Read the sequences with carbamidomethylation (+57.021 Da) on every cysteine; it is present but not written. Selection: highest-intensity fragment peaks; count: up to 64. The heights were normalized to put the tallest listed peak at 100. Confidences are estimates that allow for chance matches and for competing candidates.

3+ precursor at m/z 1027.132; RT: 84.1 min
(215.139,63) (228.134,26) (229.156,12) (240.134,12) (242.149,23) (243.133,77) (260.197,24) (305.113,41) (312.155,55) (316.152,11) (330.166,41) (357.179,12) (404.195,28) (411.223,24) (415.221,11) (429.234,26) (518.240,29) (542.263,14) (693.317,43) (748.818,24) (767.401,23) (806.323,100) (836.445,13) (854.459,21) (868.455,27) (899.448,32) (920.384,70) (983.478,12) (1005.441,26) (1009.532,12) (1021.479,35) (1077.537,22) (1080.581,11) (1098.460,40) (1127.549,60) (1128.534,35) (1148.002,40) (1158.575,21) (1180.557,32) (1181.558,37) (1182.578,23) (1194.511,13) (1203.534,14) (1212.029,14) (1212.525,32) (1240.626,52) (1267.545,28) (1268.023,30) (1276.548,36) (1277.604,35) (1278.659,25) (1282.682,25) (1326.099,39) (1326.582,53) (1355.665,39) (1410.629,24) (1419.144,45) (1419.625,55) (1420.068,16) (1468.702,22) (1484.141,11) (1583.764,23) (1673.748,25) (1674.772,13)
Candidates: {"IESVVEQVGECVEDIDLGSDTFCSLIK with a potassium ion in place of a proton (+37.956 Da) (unlocalised)": "90%"}
Organism: Psylliodes chrysocephalus
Assignments:
215.139: a2
228.134: internal QV
243.133: b2
260.197: y2
312.155: b3-H2O
316.152: internal ESV
330.166: b3
357.179: internal VEQ
411.223: b4-H2O
415.221: internal ESVV
429.234: b4
767.401: y6
868.455: y7
983.478: y8
1005.441: y17++
1021.479: prec-NH3+++
1098.460: y19++
1127.549: y10
1148.002: y20++
1203.534: y21-NH3++
1212.029: y21++
1212.525: y21++ isotope
1240.626: y11
1267.545: y22-H2O++
1268.023: y22-NH3++
1276.548: y22++
1326.099: y23++
1355.665: y12
1410.629: y25-NH3++
1419.144: y25++
1583.764: y14

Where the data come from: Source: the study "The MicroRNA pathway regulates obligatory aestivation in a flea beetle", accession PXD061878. This one is from Psylliodes chrysocephalus. The sample: material: whole body, adult females (pool of 4). The proteins underwent trypsin digestion. The instrument in this experiment was Q Exactive; ions were fragmented by HCD.